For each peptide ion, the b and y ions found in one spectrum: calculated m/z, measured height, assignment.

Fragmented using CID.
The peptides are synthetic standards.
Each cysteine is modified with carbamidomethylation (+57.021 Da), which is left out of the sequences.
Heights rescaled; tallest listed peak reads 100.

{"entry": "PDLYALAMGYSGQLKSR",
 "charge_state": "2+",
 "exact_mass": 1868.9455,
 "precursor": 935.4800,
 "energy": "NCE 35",
 "data": [[326.17, 6, "b3"], [390.25, 6, "y3"], [489.23, 7, "b4"], [503.33, 4, "y4"], [560.27, 14, "b5"], [563.79, 2, "y10^2+"], [599.31, 3, "y11^2+"], [631.39, 8, "y5"], [655.85, 9, "y12^2+"], [673.36, 19, "b6"], [688.41, 17, "y6"], [691.37, 62, "y13^2+"], [744.39, 26, "b7"], [772.90, 13, "y14^2+"], [775.44, 31, "y7"], [804.91, 33, "b15^2+"], [829.44, 41, "y15^2+"], [848.42, 2, "b16^2+"], [875.43, 14, "b8"], [886.95, 7, "y16^2+"], [995.53, 100, "y9"], [1095.52, 6, "b10"], [1126.57, 76, "y10"], [1182.55, 4, "b11"], [1197.60, 75, "y11"], [1239.57, 2, "b12"], [1310.69, 31, "y12"], [1367.63, 2, "b13"], [1381.73, 19, "y13"], [1480.71, 18, "b14"], [1544.79, 3, "y14"], [1608.81, 5, "b15"], [1695.84, 3, "b16"]]}

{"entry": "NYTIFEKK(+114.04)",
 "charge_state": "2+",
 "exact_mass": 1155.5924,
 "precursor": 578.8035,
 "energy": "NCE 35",
 "data": [[261.16, 18, "y1"], [278.11, 42, "b2"], [379.16, 18, "b3"], [389.25, 10, "y2"], [440.25, 3, "y6^2+"], [492.25, 6, "b4"], [518.29, 21, "y3"], [521.78, 25, "y7^2+"], [639.31, 5, "b5"], [665.36, 100, "y4"], [768.36, 4, "b6"], [778.45, 53, "y5"], [879.49, 96, "y6"], [896.45, 4, "b7"]]}

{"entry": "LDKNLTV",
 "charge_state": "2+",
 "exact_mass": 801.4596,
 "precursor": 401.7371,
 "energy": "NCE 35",
 "data": [[118.09, 14, "y1"], [219.13, 31, "y2"], [229.12, 37, "b2"], [332.22, 1, "y3"], [343.20, 68, "b6^2+"], [345.20, 2, "y6^2+"], [357.21, 11, "b3"], [446.26, 3, "y4"], [471.26, 4, "b4"], [574.36, 77, "y5"], [584.34, 38, "b5"], [685.39, 100, "b6"], [689.38, 41, "y6"]]}

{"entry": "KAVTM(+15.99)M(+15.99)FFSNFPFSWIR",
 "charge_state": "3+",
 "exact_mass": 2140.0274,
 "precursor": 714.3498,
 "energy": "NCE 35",
 "data": [[288.20, 2, "y2"], [299.21, 2, "b3"], [347.67, 2, "b6^2+"], [400.26, 2, "b4"], [403.22, 19, "y6^2+"], [421.20, 3, "b7^2+"], [474.28, 5, "y3"], [476.76, 7, "y7^2+"], [494.74, 7, "b8^2+"], [538.25, 3, "b9^2+"], [547.29, 3, "b5"], [561.31, 6, "y4"], [577.29, 2, "y9^2+"], [595.27, 11, "b10^2+"], [650.83, 10, "y10^2+"], [668.81, 100, "b11^2+"], [694.33, 13, "b6"], [708.38, 8, "y5"], [790.87, 6, "b13^2+"], [797.88, 3, "y12^2+"], [805.44, 70, "y6"], [834.38, 5, "b14^2+"], [841.39, 6, "b7"], [871.40, 3, "y13^2+"], [921.92, 4, "y14^2+"], [927.42, 7, "b15^2+"], [952.50, 6, "y7"], [971.45, 3, "y15^2+"], [983.97, 5, "b16^2+"], [988.46, 5, "b8"], [1006.97, 5, "y16^2+"], [1066.55, 2, "y8"], [1075.50, 3, "b9"], [1153.58, 4, "y9"], [1189.54, 4, "b10"], [1300.65, 2, "y10"], [1336.61, 5, "b11"]]}